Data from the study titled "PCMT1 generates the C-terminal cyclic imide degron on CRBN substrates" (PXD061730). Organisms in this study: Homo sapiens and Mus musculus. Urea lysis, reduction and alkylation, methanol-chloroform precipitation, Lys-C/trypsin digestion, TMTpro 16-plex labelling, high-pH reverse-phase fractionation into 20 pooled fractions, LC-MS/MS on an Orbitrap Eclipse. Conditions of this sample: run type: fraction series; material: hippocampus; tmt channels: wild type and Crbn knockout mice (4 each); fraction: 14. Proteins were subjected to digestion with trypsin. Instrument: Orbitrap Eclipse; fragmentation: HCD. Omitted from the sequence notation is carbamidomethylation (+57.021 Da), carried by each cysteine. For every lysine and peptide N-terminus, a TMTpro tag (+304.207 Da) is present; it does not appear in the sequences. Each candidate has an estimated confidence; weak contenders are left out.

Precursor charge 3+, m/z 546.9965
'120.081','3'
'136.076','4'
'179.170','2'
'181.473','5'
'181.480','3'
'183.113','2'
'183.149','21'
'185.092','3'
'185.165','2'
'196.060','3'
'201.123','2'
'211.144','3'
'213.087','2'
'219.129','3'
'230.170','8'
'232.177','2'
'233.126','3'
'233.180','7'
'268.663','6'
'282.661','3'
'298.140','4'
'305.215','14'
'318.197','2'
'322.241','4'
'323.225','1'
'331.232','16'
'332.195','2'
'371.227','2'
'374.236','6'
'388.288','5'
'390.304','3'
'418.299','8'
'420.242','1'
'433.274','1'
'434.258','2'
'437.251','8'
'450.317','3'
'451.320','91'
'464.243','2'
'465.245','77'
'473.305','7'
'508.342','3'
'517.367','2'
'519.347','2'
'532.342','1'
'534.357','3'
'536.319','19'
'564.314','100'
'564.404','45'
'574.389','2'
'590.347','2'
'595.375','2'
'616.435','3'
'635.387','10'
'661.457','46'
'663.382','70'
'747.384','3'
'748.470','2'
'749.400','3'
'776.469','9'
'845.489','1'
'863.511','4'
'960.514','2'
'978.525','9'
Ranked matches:
- CVVLSDPLK (prob. 99%)
Calculated mass: 1637.9672 Da
Precursor mass error: +0.3 ppm
Intensity explained: 80%
Bonds covered: 7 of 8
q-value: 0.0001
Peak assignments:
'120.081','3' (n/a)
'136.076','4' (n/a)
'179.170','2' (n/a)
'181.473','5' (n/a)
'181.480','3' (n/a)
'183.113','2' (LS-H2O internal)
'183.149','21' (PL-CO internal)
'185.092','3' (DP-CO internal)
'185.165','2' (n/a)
'196.060','3' (n/a)
'201.123','2' (LS internal)
'211.144','3' (PL internal)
'213.087','2' (DP internal)
'219.129','3' (n/a)
'230.170','8' (n/a)
'232.177','2' (n/a)
'233.126','3' (n/a)
'233.180','7' (n/a)
'268.663','6' (n/a)
'282.661','3' (n/a)
'298.140','4' (n/a)
'305.215','14' (intact tag)
'318.197','2' (n/a)
'322.241','4' (n/a)
'323.225','1' (n/a)
'331.232','16' (y(3)²⁺)
'332.195','2' (n/a)
'371.227','2' (n/a)
'374.236','6' (n/a)
'388.288','5' (n/a)
'390.304','3' (n/a)
'418.299','8' (n/a)
'420.242','1' (n/a)
'433.274','1' (n/a)
'434.258','2' (n/a)
'437.251','8' (a(1))
'450.317','3' (n/a)
'451.320','91' (y(1))
'464.243','2' (n/a)
'465.245','77' (b(1))
'473.305','7' (n/a)
'508.342','3' (n/a)
'517.367','2' (n/a)
'519.347','2' (n/a)
'532.342','1' (n/a)
'534.357','3' (n/a)
'536.319','19' (a(2))
'564.314','100' (b(2))
'564.404','45' (y(2))
'574.389','2' (n/a)
'590.347','2' (n/a)
'595.375','2' (n/a)
'616.435','3' (n/a)
'635.387','10' (a(3))
'661.457','46' (y(3))
'663.382','70' (b(3))
'747.384','3' (n/a)
'748.470','2' (a(4))
'749.400','3' (n/a)
'776.469','9' (b(4))
'845.489','1' (b(5)-H2O)
'863.511','4' (n/a)
'960.514','2' (b(6)-H2O)
'978.525','9' (b(6))